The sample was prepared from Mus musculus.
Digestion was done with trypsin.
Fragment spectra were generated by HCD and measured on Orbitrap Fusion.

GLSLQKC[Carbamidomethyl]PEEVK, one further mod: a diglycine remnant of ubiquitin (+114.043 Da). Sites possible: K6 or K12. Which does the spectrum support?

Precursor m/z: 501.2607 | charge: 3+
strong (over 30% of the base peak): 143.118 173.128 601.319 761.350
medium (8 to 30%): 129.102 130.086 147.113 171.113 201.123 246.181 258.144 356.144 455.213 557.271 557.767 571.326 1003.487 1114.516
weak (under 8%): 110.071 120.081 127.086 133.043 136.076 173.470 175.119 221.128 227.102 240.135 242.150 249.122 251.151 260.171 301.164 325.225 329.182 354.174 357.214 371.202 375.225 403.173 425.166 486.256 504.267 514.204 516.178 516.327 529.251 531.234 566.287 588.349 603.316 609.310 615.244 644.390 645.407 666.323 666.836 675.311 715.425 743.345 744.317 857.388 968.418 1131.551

site: K6 | peptide: GLSLQK[GG]C[Carbamidomethyl]PEEVK. Ion(s) y2 at 246.181, y5 at 601.319 and y6 at 761.350: match for K6, no match for K12.

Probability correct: 99%
Explained peaks: 147.113 (y1), 246.181 (y2), 375.225 (y3), 504.267 (y4), 601.319 (y5), 301.164 (y5++), 761.350 (y6), 1003.487 (y7), 1131.551 (y8), 171.113 (b2), 258.144 (b3), 129.102 (y1-H2O), 130.086 (y1-NH3), 357.214 (y3-H2O), 486.256 (y4-H2O), 743.345 (y6-H2O), 744.317 (y6-NH3), 1114.516 (y8-NH3), 557.271 (y8-H2O++), 557.767 (y8-NH3++), 240.135 (b3-H2O), 143.118 (a2), 173.128 (LS-CO internal), 201.123 (LS internal), 227.102 (PE internal), 242.150 (LQ internal), 329.182 (SLQ internal), 356.144 (PEE internal), 371.202 (QK[GG] internal), 403.173 (K[GG]C[Carbamidomethyl] internal), 455.213 (PEEV internal), 516.178 (C[Carbamidomethyl]PEE internal), 531.234 (QK[GG]C[Carbamidomethyl] internal), 133.043 (Imm-C(cam))